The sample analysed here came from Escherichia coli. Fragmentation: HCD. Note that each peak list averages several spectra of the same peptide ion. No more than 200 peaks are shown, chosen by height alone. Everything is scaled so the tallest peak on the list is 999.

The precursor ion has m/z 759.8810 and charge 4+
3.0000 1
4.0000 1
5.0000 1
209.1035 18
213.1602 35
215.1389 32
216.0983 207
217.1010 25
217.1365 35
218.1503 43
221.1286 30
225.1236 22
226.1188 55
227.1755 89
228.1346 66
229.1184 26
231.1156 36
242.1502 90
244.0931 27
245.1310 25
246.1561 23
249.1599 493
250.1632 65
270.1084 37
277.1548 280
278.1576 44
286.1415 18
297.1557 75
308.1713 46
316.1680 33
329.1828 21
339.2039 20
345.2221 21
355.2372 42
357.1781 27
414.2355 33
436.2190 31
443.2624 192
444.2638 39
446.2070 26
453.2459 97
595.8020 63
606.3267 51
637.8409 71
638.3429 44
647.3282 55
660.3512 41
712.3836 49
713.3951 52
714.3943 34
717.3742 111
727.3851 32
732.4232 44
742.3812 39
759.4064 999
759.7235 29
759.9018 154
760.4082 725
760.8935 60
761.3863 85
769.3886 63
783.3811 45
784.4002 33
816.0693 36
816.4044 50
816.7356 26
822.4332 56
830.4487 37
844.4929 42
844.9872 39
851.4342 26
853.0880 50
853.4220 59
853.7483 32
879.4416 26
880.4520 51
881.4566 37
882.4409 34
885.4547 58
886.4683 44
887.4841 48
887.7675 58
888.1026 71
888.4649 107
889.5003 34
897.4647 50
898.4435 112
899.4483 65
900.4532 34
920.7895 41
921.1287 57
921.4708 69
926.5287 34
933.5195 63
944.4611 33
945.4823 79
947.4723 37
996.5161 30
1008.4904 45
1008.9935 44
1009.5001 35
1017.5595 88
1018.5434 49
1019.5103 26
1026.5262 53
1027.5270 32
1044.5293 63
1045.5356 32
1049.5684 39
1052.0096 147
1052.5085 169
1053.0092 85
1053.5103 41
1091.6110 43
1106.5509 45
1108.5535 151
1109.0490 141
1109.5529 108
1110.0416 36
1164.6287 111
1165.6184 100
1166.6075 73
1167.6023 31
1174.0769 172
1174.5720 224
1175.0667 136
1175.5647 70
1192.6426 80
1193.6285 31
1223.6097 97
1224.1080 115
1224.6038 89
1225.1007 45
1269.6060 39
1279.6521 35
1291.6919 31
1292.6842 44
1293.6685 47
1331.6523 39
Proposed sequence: YLVSQVMLSEEDRFEALKEYYPQAK
Confidence in the match: confident
Mods: none
Molecular formula: C138H210N32O43S
Calculated monoisotopic mass: 3035.4950 Da
Matched intensity: 41%
Bonds covered: 14 of 24
From protein: Malate:quinone oxidoreductase (mqo, P33940)
Position in protein: 385-409
Organism: Escherichia coli
Marked peaks:
| m/z | ion |
|---|---|
| 218.15 | y2 |
| 249.16 | a2 |
| 250.16 | a2+i |
| 277.15 | b2 |
| 278.16 | b2+i |
| 297.16 | internal PQA |
| 329.18 | y3-NH3 |
| 414.24 | internal VSQV |
| 443.26 | y4 |
| 444.26 | y4+i |
| 446.21 | internal SQVM |
| 606.33 | y5 |
| 769.39 | y6 |
| 816.07 | y20(3+) |
| 816.40 | y20(3+)+i |
| 816.74 | y20(3+)+2i |
| 879.44 | y14(2+) |
| 887.77 | y22(3+) |
| 888.10 | y22(3+)+i |
| 898.44 | y7 |
| 899.45 | y7+i |
| 900.45 | y7+2i |
| 920.79 | y23(3+) |
| 921.13 | y23(3+)+i |
| 921.47 | y23(3+)+2i |
| 1008.49 | y16(2+) |
| 1008.99 | y16(2+)+i |
| 1009.50 | y16(2+)+2i |
| 1026.53 | y8 |
| 1027.53 | y8+i |
| 1052.01 | y17(2+) |
| 1052.51 | y17(2+)+i |
| 1053.01 | y17(2+)+2i |
| 1053.51 | y17(2+)+3i |
| 1108.55 | y18(2+) |
| 1109.05 | y18(2+)+i |
| 1109.55 | y18(2+)+2i |
| 1110.04 | y18(2+)+3i |
| 1174.08 | y19(2+) |
| 1174.57 | y19(2+)+i |
| 1175.07 | y19(2+)+2i |
| 1175.56 | y19(2+)+3i |
| 1192.64 | y10-H2O |
| 1193.63 | y10-NH3 |
| 1223.61 | y20(2+) |
| 1224.11 | y20(2+)+i |
| 1224.60 | y20(2+)+2i |
| 1225.10 | y20(2+)+3i |